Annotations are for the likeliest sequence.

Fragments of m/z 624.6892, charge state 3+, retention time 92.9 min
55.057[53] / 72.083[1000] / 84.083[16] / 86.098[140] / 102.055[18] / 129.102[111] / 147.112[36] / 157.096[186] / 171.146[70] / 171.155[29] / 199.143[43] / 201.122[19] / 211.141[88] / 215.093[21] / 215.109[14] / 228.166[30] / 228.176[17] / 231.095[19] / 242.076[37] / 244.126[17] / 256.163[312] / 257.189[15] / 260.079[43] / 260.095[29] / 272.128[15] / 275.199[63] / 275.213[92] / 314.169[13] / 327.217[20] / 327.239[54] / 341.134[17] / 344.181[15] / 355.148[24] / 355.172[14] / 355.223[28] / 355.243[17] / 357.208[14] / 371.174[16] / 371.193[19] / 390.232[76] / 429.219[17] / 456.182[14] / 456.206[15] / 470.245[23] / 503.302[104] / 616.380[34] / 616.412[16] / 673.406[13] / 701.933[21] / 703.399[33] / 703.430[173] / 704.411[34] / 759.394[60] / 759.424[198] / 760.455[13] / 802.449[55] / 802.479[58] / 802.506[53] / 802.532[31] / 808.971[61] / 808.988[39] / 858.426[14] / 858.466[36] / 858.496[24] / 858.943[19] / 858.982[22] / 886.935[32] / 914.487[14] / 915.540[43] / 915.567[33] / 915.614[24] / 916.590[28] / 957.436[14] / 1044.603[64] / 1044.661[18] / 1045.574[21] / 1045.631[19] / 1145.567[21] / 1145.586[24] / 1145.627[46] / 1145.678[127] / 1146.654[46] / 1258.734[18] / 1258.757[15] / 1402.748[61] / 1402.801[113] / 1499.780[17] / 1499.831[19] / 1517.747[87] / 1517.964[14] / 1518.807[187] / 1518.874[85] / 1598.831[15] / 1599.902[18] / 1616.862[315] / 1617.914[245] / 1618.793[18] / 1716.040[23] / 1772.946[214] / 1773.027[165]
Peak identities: imm. V = 72.083 | imm. K-17 = 84.083 | imm. L/I = 86.098 | imm. E = 102.055 | a2 = 129.102 | y1 = 147.112 | b2 = 157.096 | internal VV-28 = 171.146 | internal VV = 199.143 | internal SL = 201.122 | a3 = 228.166 | internal TE = 231.095 | internal DK = 244.126 | b3 = 256.163 | internal VDG = 272.128 | y2 = 275.213 | internal VVD = 314.169 | a4 = 327.239 | internal LTE = 344.181 | b4 = 355.243 | internal LDK = 357.208 | internal GVVD = 371.193 | y3 = 390.232 | b5 = 470.245 | y4 = 503.302 | y5 = 616.412 | y12(2+) = 673.406 | y13(2+) = 701.933 | y6 = 703.430 | y14(2+) = 759.424 | y7 = 802.506 | y15(2+) = 808.971 | y16(2+) = 858.496 | y8 = 915.567 | y9 = 1044.603 | y10 = 1145.678 | y11 = 1258.757 | y13 = 1402.801 | y14-18 = 1499.831 | y15-17 = 1599.902 | y15 = 1616.862 | y16 = 1716.040 | y17 = 1773.027
Potential peptides:
  VGVVDGSLTELVSILDKK (firm)
Modifications: none | Monoisotopic mass: 1871.0615 Da | Explained intensity: 63% | Cleavages seen: 17 of 17 | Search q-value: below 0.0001 | Observed mass: 1871.046 Da

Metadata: Enzyme used for proteolysis: trypsin. For these measurements the instrument was TripleTOF 5600.